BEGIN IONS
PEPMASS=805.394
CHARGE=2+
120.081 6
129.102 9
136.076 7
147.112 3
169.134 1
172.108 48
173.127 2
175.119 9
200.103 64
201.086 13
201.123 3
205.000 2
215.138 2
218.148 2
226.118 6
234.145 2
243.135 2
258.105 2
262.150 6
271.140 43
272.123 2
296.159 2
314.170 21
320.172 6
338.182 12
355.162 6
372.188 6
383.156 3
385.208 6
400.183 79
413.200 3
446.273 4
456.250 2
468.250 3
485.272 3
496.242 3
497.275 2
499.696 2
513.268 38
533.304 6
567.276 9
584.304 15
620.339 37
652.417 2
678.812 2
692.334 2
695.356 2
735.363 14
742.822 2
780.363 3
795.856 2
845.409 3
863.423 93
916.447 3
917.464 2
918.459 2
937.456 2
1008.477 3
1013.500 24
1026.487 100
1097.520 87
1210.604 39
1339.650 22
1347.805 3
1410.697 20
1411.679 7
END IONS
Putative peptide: (+57.02)-AAAELAYGADSSALSR
Estimated confidence: 70%
Measured neutral mass: 1608.773 Da
Matched peaks:
- 136.076: imm. Y
- 172.108: a2+
- 173.127: LS-CO internal
- 175.119: y1+
- 200.103: b2+
- 201.086: AE internal
- 201.123: LS internal
- 215.138: EL-CO internal
- 243.135: EL internal
- 262.150: y2+
- 271.140: b3+
- 272.123: AAE internal
- 296.159: AEL-H2O internal
- 314.170: AEL internal
- 372.188: a4+
- 385.208: AAEL internal
- 400.183: b4+
- 446.273: y4+
- 485.272: a5+
- 513.268: b5+
- 533.304: y5+
- 584.304: b6+
- 620.339: y6+
- 735.363: y7+
- 845.409: y9-H2O+
- 863.423: y9+
- 1008.477: y10-H2O+
- 1026.487: y10+
- 1097.520: y11+
- 1210.604: y12+
- 1339.650: y13+
- 1410.697: y14+

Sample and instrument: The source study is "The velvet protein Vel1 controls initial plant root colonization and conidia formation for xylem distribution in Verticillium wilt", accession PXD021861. Sample origin: Verticillium dahliae JR2. Sample conditions: strain: JR2; material: mycelium; medium: potato dextrose medium; time: 72 h growth; extract: GFP-Trap affinity pull-down. Cleaved with trypsin. The mass spectrometer was Q Exactive HF. Fragment peaks have been charge-reduced to 1+ wherever their charge could be determined.